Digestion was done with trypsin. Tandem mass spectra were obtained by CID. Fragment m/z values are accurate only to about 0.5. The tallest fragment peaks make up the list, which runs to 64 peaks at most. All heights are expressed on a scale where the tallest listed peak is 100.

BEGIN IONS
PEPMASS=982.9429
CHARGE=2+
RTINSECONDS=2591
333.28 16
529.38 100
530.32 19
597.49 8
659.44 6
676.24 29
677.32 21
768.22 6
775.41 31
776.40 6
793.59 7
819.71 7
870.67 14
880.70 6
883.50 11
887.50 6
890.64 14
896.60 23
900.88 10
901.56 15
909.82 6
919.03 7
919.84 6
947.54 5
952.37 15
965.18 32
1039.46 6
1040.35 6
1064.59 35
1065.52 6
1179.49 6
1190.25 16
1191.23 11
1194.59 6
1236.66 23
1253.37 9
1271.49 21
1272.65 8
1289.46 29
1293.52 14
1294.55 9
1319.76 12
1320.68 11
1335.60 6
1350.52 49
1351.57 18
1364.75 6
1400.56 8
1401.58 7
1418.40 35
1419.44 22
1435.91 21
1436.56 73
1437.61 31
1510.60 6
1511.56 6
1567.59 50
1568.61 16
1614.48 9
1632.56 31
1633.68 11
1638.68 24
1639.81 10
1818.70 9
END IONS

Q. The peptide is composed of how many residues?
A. 20 amino acid residues.

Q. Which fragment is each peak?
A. y2 = 333.28 | y4 = 529.38 | y4 M+1 = 530.32 | y5-NH3 = 659.44 | y5 = 676.24 | b10-H2O = 768.22 | y6 = 775.41 | y6 M+1 = 776.40 | y16(2+) = 819.71 | y17(2+) = 870.67 | y7 = 890.64 | y9 = 1064.59 | y9 M+1 = 1065.52 | y10 = 1179.49 | b14 = 1190.25 | b14 M+1 = 1191.23 | y11 = 1236.66 | b15-H2O = 1271.49 | b15-H2O M+1 = 1272.65 | b15 = 1289.46 | y12 = 1293.52 | y12 M+1 = 1294.55 | y13 = 1350.52 | y13 M+1 = 1351.57 | b16-H2O = 1418.40 | b16-H2O M+1 = 1419.44 | b16 = 1436.56 | b16 M+1 = 1437.61 | y14 = 1510.60 | y14 M+1 = 1511.56 | y15 = 1567.59 | y15 M+1 = 1568.61 | b18-H2O = 1614.48 | b18 = 1632.56 | b18 M+1 = 1633.68 | y16 = 1638.68 | y16 M+1 = 1639.81 | b19 = 1818.70

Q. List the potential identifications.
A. {"GPATAGC(+57.02)GGGDSSDVFPVWK": "99%"}